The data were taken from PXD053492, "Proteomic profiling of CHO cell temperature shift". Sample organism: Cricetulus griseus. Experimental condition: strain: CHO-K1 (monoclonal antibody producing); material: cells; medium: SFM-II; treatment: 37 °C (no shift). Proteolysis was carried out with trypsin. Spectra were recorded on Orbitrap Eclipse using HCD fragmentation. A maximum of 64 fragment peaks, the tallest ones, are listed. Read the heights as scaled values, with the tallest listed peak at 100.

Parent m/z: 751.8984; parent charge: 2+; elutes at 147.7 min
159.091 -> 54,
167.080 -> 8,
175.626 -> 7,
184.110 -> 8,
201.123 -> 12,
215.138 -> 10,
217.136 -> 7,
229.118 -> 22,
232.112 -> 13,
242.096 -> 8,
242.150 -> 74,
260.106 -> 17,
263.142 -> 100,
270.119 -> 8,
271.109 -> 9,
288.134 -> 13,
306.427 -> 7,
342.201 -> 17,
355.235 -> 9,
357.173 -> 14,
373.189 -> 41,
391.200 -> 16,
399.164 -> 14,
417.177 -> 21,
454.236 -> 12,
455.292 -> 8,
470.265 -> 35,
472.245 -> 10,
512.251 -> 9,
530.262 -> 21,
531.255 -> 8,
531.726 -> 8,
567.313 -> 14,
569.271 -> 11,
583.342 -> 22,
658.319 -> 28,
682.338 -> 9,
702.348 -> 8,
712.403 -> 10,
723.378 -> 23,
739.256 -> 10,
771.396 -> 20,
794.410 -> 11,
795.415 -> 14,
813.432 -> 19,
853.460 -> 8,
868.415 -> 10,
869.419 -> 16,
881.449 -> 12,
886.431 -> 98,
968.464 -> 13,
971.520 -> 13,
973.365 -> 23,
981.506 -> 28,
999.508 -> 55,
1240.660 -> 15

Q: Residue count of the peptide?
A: It has 13 residues.

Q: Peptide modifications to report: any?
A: No, there is none to report.

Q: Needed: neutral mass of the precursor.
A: First m/z − 1.00728, then × 2: 1501.782 Da.

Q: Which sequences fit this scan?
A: WTELGALDILQML
Match confidence: secure

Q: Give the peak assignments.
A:
m/z 263.142: y2
m/z 391.200: y3
m/z 288.134: b2
m/z 417.177: b3
m/z 530.262: b4
m/z 658.319: b6
m/z 771.396: b7
m/z 886.431: b8
m/z 999.508: b9
m/z 1240.660: b11
m/z 373.189: y3-H2O
m/z 399.164: b3-H2O
m/z 512.251: b4-H2O
m/z 569.271: b5-H2O
m/z 868.415: b8-H2O
m/z 981.506: b9-H2O
m/z 971.520: a9
m/z 201.123: int(LD-CO)
m/z 229.118: int(LD)
m/z 232.112: int(QM-CO)
m/z 242.150: int(LQ)
m/z 260.106: int(QM)
m/z 342.201: int(LDI)
m/z 355.235: int(ILQ)
m/z 159.091: W immonium

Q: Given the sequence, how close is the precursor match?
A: The m/z calculates to 751.8998, so the error is -1.9 ppm.

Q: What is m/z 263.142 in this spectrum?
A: m/z 263.142 is labelled y2, which refers to the last 2 residues (ML), charge 1+.

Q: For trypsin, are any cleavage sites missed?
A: The peptide contains none.

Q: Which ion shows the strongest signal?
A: The peak at m/z 263.142 is the ion y2, which here means the last 2 residues (ML), charge 1+.